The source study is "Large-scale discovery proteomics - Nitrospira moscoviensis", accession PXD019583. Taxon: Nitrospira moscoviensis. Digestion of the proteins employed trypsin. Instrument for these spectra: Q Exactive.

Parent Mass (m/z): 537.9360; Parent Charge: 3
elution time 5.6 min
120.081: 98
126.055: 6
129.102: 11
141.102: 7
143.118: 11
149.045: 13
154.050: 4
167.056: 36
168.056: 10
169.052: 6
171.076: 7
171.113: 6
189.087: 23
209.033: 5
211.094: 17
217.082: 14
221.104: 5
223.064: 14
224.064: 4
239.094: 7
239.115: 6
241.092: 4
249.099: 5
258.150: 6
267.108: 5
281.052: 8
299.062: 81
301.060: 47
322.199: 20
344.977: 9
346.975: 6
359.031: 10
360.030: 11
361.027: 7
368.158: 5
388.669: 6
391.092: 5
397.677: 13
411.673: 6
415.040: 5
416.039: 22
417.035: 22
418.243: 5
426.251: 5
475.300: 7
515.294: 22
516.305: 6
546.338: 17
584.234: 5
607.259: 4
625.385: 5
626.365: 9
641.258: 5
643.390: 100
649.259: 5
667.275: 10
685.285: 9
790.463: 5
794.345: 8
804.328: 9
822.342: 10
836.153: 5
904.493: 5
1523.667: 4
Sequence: SEEHTTHFPATRAK 0.99
Modifications: none
Mass error: +3.8 ppm
Intensity explained: 42%
Bonds covered: 7 of 13
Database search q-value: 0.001
Organism: Nitrospira moscoviensis
Measured neutral mass: 1610.786 Da
Fragment annotation: y4 = 475.300; y5 = 546.338; y6 = 643.390; y6++ = 322.199; y7 = 790.463; b2 = 217.082; b5 = 584.234; b6 = 685.285; b7 = 822.342; b7++ = 411.673; y1-H2O = 129.102; y6-H2O = 625.385; y6-NH3 = 626.365; b6-H2O = 667.275; b7-H2O = 804.328; a2 = 189.087; a7 = 794.345; EHT internal = 368.158; imm(F) = 120.081